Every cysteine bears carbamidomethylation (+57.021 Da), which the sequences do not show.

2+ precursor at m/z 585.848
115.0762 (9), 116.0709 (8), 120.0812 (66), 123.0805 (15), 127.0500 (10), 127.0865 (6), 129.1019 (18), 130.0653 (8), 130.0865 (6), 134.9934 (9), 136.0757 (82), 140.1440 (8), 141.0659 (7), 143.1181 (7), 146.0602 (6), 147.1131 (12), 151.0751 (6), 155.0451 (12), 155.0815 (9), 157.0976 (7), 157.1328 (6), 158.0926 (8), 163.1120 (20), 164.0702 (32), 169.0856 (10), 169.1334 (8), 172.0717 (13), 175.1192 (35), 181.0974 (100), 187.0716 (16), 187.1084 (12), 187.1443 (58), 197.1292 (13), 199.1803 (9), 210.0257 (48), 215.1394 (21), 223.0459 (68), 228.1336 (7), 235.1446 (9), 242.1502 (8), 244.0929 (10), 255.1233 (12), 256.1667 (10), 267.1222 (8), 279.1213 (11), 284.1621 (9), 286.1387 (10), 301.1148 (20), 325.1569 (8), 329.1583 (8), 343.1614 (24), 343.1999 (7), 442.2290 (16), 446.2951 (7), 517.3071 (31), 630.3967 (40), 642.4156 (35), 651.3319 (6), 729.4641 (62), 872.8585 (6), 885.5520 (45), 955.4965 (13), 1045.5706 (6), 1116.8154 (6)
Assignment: ADVGVVLGLATR (confidence 99%)
PTMs: none; Elemental formula: C51H91N15O16; Share of listed intensity explained: 26%; Cleavages seen: 7 of 11; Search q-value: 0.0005; Protein match: Type IV pilus assembly protein PilM (Synpcc7942_2453, Q31KD6); Species: Synechococcus elongatus
Fragment assignments: 175.1192: y1, 517.3071: y5, 630.3967: y6, 729.4641: y7, 885.5520: y9, 187.0716: b2, 286.1387: b3, 343.1614: b4, 442.2290: b5, 158.0926: y1-NH3, 242.1502: internal GLA, 256.1667: internal VGV, 343.1999: internal GLAT

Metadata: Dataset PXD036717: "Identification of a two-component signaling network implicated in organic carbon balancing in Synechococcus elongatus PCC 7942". The sample under study is from Synechococcus elongatus PCC 7942 = FACHB-805. Conditions of this sample: strain: PCC 7942; material: cells; genotype: sucrose export strain (CscB-SPS); extract: streptavidin-enriched biotinylated proteins; comparison: RpaA-APEX2 bait versus parent strain without fusion. Proteolysis was carried out with trypsin. Mass spectrometer: Q Exactive. Note that fragments of known charge are reported as if singly charged.